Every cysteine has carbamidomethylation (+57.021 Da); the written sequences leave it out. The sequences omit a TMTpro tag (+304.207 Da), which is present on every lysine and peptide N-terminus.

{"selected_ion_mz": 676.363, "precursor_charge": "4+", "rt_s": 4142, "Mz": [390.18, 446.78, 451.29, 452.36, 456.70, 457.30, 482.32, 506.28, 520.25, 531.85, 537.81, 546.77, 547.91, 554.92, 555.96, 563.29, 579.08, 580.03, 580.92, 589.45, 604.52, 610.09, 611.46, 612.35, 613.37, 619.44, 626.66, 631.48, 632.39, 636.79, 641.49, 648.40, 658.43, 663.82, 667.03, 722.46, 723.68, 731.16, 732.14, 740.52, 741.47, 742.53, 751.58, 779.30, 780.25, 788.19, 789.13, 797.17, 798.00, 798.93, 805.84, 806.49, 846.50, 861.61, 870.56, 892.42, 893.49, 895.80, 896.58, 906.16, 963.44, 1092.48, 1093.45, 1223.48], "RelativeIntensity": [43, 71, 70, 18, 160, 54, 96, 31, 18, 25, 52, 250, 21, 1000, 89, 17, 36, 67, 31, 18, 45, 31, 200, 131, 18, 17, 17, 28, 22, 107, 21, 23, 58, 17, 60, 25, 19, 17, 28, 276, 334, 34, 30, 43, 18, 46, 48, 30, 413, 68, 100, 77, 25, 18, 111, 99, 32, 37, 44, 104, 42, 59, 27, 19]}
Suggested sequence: SQDSGIAEMEELPVPHNIK (almost certain)
Molecular formula: C105[13C]14H194N26[15N]4O38S | Bond coverage: 11 of 18 | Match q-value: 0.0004 | Precursor neutral mass: 2701.423 Da | Stretches of unproven order: S1-S4, P15-I18
Peak identities: 451.29 (y1) | 452.36 (y1 13C) | 456.70 (y5(2+)) | 482.32 (b7(2+)) | 546.77 (b8(2+)) | 554.92 (y7(2+)) | 611.46 (y8(2+)) | 722.46 (b4) | 740.52 (y10(2+)) | 741.47 (b11(2+)) | 779.30 (b5) | 780.25 (b5 13C) | 798.00 (b12(2+)) | 805.84 (y11(2+)) | 846.50 (b13(2+)) | 870.56 (y12(2+)) | 892.42 (b6) | 893.49 (b6 13C) | 906.16 (y13(2+)) | 963.44 (b7) | 1092.48 (b8) | 1093.45 (b8 13C) | 1223.48 (b9)

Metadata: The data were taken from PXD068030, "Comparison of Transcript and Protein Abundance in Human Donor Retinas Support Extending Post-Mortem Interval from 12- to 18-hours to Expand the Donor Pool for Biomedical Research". The sample is from Homo sapiens. Recorded for this sample: material: retina (macular punch inferior to fovea); mixed in multiplex: post-mortem interval 12 h and 18 h, 7 donors; fraction: high pH fraction 22% acetonitrile. Enzymatic digestion was performed using trypsin. Acquired on Orbitrap Eclipse with CID. Fragment tolerance: 0.5 m/z.